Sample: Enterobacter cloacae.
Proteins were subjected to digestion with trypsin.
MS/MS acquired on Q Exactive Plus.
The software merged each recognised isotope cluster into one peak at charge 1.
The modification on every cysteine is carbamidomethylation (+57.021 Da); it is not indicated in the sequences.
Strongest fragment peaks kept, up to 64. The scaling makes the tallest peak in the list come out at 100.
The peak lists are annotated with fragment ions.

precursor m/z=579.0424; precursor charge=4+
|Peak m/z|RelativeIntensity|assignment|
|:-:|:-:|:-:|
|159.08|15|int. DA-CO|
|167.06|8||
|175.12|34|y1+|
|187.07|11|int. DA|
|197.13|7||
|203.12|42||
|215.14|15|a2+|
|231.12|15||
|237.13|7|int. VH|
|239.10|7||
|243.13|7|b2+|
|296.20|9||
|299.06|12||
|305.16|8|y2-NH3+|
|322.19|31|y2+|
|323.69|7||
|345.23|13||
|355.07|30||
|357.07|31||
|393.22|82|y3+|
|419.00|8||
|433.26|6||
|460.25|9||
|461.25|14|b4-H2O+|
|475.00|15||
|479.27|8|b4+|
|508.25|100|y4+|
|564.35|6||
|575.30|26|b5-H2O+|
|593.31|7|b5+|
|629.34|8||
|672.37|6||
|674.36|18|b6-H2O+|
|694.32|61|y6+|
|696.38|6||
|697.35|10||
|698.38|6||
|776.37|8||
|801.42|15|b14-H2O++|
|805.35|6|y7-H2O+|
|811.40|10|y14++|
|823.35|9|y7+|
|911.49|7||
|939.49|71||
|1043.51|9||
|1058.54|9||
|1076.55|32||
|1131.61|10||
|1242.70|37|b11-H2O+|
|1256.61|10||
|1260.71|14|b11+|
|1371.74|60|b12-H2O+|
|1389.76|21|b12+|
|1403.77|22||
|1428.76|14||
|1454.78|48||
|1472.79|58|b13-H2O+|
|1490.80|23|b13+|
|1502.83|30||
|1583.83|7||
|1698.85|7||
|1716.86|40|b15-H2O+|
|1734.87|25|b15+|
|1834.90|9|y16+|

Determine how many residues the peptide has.
20 residues.

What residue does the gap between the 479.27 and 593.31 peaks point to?
Measured gap 114.04 versus residue mass 114.04: a match to asparagine (N).

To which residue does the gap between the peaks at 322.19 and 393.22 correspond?
The match is alanine (A): gap 71.03, residue mass 71.04.

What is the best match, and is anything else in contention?
ELVHNVALRVEETEDADAFR
Estimated confidence: almost certain
Runners-up: none

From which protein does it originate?
Large ribosomal subunit assembly factor BipA (typA, A0A427KKT3), residues 338 to 357.

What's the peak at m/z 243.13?
m/z 243.13 is labelled b2+, which refers to the first 2 residues (EL), charge 1+.